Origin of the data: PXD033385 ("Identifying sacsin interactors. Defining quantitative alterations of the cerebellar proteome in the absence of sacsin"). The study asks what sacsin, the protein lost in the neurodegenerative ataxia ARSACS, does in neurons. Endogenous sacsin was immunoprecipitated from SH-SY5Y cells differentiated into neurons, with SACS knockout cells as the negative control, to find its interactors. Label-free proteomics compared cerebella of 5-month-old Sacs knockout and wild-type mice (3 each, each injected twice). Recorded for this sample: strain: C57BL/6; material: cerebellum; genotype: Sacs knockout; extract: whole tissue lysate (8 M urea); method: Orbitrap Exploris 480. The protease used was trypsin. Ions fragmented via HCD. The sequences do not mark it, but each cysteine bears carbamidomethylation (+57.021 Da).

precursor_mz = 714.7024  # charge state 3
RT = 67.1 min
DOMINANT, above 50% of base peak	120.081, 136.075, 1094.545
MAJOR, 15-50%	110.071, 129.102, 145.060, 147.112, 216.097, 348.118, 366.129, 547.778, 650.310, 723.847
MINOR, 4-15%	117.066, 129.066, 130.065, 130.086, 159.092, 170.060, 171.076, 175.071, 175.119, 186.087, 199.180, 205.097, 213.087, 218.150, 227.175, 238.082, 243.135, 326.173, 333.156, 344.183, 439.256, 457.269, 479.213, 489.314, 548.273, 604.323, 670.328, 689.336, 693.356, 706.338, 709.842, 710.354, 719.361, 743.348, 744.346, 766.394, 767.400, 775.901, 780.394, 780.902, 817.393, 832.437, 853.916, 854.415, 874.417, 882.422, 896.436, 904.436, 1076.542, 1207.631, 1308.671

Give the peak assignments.
y1 +K: 147.112
y4 +SRV: 489.314
y6 +YD: 767.400
y7 +E: 896.436
y9 +PT: 1094.545
y9²⁺: 547.778
y10 +L: 1207.631
y10²⁺: 604.323
y11 +T: 1308.671
y12²⁺ +E: 719.361
y13²⁺ +L: 775.901
y14²⁺ +I: 832.437
b3 +DSY: 366.129
b4 +L: 479.213
y1-H2O: 129.102
y1-NH3: 130.086
y9-H2O: 1076.542
y12-H2O²⁺: 710.354
b3-H2O: 348.118
a2: 175.071
int(LET-H2O): 326.173
int(LET): 344.183
Y immonium: 136.075

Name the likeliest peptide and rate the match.
DSYLILETLPTEYDSRVK (confidence 99%)